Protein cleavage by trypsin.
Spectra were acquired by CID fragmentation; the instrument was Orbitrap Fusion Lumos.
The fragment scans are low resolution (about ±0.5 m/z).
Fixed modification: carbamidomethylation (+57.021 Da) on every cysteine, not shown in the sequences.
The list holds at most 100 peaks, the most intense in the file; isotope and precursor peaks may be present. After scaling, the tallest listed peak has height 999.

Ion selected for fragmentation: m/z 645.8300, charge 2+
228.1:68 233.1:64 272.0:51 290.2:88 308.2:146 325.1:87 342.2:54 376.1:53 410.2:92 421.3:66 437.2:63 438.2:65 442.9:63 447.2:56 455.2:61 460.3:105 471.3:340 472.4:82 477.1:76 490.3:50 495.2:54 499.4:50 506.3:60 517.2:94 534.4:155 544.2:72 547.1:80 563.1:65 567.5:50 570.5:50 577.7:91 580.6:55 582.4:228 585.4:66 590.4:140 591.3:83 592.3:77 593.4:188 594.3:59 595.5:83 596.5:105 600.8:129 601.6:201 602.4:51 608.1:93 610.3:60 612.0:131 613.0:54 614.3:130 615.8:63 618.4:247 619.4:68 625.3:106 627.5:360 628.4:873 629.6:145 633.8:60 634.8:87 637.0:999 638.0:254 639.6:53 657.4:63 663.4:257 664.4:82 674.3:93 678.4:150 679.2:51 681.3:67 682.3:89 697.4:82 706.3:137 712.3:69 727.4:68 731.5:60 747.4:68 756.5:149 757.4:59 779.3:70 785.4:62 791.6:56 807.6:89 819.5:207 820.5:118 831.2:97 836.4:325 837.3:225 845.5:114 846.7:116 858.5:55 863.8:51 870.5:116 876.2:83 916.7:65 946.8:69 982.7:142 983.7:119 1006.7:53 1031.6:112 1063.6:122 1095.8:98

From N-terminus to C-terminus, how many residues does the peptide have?
Length: 13 residues.

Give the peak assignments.
290.2 → y2
460.3 → y4
678.4 → y6
779.3 → y7
836.4 → y8
1063.6 → y11
228.1 → b2
342.2 → b4
455.2 → b5
325.1 → b4-NH3
437.2 → b5-H2O
438.2 → b5-NH3
495.2 → b6-NH3
595.5 → b7-H2O
870.5 → b10-H2O
637.0 → precursor-H2O++
679.2 → y6 isotope
837.3 → y8 isotope

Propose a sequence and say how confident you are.
LNGGLGTSMGLDR
Confidence: very strong
Next best: -